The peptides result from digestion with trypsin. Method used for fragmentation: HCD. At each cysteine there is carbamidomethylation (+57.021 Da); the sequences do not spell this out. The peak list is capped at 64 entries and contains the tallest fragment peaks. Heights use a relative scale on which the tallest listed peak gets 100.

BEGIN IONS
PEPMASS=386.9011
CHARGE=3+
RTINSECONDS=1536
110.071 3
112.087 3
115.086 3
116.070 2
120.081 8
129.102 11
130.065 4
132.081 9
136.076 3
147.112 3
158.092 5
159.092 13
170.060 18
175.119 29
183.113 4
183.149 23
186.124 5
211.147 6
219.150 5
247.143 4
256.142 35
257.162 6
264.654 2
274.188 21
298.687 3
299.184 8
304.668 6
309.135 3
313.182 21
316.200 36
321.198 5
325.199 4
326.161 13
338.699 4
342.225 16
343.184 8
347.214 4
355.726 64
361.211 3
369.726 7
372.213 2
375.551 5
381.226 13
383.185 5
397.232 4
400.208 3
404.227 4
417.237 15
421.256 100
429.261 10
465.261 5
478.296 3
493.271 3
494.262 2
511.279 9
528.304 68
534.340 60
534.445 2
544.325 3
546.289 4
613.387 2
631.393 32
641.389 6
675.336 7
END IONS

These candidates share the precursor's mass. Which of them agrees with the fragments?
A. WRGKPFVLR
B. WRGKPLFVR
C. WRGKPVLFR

Final answer: B, WRGKPLFVR. The b and y ion matches total 9 for A, 12 for B and 9 for C.

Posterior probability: 0.99
What each peak is: 112.087: imm R-NH3, 120.081: imm F, 158.092: y1-NH3, 159.092: imm W, 175.119: y1, 186.124: int(GK), 219.150: int(FV-CO), 247.143: int(FV), 256.142: b4-NH3(2+), 257.162: y2-NH3, 264.654: b4(2+), 274.188: y2, 304.668: b5-NH3(2+), 313.182: b5(2+), 316.200: y5(2+), 326.161: b2-NH3, 342.225: int(RGK), 343.184: b2, 361.211: b6-NH3(2+), 369.726: b6(2+), 372.213: a3, 381.226: prec-NH3(3+), 383.185: b3-NH3, 400.208: b3, 404.227: y3-NH3, 421.256: y3, 478.296: y8-NH3(2+), 511.279: b4-NH3, 528.304: b4, 534.340: y4, 631.393: y5